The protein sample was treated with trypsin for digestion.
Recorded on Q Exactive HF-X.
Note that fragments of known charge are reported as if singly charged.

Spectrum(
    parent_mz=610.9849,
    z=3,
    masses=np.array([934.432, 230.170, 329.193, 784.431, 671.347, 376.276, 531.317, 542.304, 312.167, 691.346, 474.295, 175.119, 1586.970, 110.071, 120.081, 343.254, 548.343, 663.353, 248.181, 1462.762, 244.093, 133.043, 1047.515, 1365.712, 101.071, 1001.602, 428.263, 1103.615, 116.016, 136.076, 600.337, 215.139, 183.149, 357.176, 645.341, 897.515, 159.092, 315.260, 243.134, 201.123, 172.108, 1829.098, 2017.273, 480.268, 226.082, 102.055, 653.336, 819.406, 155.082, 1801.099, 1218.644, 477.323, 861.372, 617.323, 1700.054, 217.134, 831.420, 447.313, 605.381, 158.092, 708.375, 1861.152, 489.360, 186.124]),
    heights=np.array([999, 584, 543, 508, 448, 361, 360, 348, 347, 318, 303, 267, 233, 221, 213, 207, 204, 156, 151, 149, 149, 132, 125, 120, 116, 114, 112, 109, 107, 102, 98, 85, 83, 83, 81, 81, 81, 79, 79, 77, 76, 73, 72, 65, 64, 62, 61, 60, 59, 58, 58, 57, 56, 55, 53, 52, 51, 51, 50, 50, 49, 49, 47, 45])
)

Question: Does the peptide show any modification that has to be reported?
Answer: Yes, the peptide has a TMT 6/10/11-plex tag on the N-terminus and carbamidomethylation on C4.

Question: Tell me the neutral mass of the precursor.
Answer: The value is 1829.933 Da, the product of (m/z − 1.00728) and 3.

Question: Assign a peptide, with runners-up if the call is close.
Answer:
* [+229.1629]-LMGC[+57.0215]QDILENVPGR (almost certain)

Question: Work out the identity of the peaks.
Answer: y1+ at 175.12; y3+ at 329.19; y4+ at 428.26; y5+ at 542.30; y6+ at 671.35; y7+ at 784.43; y8+ at 897.52; b1+ at 343.25; b2+ at 474.30; b3+ at 531.32; b4+ at 691.35; b5+ at 819.41; b6+ at 934.43; b7+ at 1047.52; y1-NH3+ at 158.09; y3-NH3+ at 312.17; y6-H2O+ at 653.34; a1+ at 315.26; a4+ at 663.35; internal PG at 155.08; internal LE-CO at 215.14; internal LE at 243.13; internal QD at 244.09; internal QDI at 357.18; imm(Q) at 101.07; imm(E) at 102.06; imm(C(cam)) at 133.04; whole tag at 230.17

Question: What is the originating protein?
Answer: Serine/threonine-protein kinase N2 (PKN2, Q16513), residues 335 to 348.